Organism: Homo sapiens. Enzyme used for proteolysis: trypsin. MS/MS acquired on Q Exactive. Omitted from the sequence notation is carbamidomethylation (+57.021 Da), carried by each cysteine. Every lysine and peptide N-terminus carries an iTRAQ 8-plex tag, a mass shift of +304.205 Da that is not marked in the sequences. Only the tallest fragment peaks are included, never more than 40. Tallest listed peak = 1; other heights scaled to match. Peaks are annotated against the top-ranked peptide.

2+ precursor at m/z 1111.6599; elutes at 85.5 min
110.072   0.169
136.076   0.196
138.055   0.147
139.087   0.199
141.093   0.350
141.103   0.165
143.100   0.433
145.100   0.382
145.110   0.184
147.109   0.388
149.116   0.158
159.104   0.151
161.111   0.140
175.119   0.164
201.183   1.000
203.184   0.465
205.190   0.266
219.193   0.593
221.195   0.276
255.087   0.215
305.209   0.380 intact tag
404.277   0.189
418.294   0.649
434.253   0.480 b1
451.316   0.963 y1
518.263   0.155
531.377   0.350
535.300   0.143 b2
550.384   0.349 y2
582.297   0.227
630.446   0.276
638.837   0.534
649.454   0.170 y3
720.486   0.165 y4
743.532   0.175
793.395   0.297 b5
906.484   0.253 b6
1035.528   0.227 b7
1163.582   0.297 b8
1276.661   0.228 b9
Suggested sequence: ETSGNLEQLLLAVVK
Est. probability: 0.99
Modified residues: only the fixed ones
Chemical formula: C85[13C]14H172N24[15N]2O30
Monoisotopic mass: 2221.3143 Da
Bond coverage: 11 of 14
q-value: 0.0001
Source protein: Annexin A5 (ANXA5, P08758)
Protein positions: 228-242
Protein's organism: Homo sapiens
Neutral mass: 2221.305 Da